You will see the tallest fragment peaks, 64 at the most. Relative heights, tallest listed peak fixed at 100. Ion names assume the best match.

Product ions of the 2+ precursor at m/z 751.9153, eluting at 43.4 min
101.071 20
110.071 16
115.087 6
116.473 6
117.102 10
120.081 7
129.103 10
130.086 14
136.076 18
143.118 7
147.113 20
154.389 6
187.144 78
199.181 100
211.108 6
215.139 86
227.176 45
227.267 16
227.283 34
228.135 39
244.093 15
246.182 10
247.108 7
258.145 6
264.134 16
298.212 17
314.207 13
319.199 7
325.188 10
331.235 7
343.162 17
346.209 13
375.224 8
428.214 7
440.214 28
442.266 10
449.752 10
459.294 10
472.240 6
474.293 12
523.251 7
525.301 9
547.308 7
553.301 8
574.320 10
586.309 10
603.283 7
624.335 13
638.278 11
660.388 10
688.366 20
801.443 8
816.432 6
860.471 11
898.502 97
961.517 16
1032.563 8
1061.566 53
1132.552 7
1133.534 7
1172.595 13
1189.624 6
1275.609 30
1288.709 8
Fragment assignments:
m/z 147.113: y1 +K
m/z 346.209: y3 +AQ
m/z 459.294: y4 +I
m/z 574.320: y5 +D
m/z 688.366: y6 +N
m/z 801.443: y7 +L
m/z 898.502: y8 +P
m/z 449.752: y8²⁺
m/z 1061.566: y9 +Y
m/z 1189.624: y10 +Q
m/z 215.139: b2 +TL
m/z 314.207: b3 +V
m/z 442.266: b4 +Q
m/z 129.103: y1-H2O
m/z 130.086: y1-NH3
m/z 258.145: y2-NH3
m/z 1172.595: y10-NH3
m/z 586.309: y10-H2O²⁺
m/z 187.144: a2
m/z 228.135: int. VQ
m/z 325.188: int. PLN
m/z 343.162: int. LND
m/z 428.214: int. DIAQ
m/z 440.214: int. PLND
m/z 553.301: int. PLNDI
m/z 624.335: int. PLNDIA
m/z 101.071: Imm-Q
m/z 136.076: Imm-Y
Sequences that fit: {"TLVQYPLNDIAQK": "confident, 99%"}
Modifications: none
Chemical formula: C68H111N17O21
Calculated monoisotopic mass: 1501.8140 Da
Matched intensity: 56%
Backbone bonds with an ion: 10 of 12
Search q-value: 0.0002
Measured neutral mass: 1501.816 Da
Stretches of unproven order: T1-L2, A11-Q12

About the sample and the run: Enzyme used for proteolysis: trypsin. Peptides were fragmented with HCD.